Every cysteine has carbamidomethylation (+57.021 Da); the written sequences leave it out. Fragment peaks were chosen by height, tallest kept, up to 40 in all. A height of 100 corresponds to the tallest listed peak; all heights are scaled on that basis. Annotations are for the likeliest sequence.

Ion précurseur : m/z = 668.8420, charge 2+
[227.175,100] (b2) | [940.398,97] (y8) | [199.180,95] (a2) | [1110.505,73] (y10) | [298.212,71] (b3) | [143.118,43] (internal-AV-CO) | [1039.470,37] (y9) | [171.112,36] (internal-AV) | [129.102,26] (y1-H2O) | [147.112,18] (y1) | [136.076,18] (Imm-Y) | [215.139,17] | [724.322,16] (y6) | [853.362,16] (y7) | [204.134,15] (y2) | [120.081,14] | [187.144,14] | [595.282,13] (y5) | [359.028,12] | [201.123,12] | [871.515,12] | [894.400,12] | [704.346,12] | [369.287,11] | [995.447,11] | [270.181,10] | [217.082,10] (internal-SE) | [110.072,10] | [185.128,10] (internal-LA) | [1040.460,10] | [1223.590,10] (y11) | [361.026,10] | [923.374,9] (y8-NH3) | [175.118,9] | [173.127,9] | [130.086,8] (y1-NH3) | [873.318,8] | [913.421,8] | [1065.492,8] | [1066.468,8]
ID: LLAVSEENNYGK, 99%
Modifications: none
Calculated monoisotopic mass: 1335.6670 Da
Mass error: +1.8 ppm
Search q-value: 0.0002
Measured neutral mass: 1335.669 Da
Residues the ladder does not order: N8-Y10

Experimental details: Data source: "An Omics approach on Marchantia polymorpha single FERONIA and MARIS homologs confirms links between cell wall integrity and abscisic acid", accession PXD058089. Derived from Marchantia polymorpha. The sample: run type: fraction series; material: thallus with rhizoids; pooled conditions: Tak-1, Tak-2, Mpfer-1, Mpmri-1; extract: strong cation exchange fractionation; fraction: SCX fraction 6. The protease used was trypsin. Instrument: Q Exactive Plus, HCD.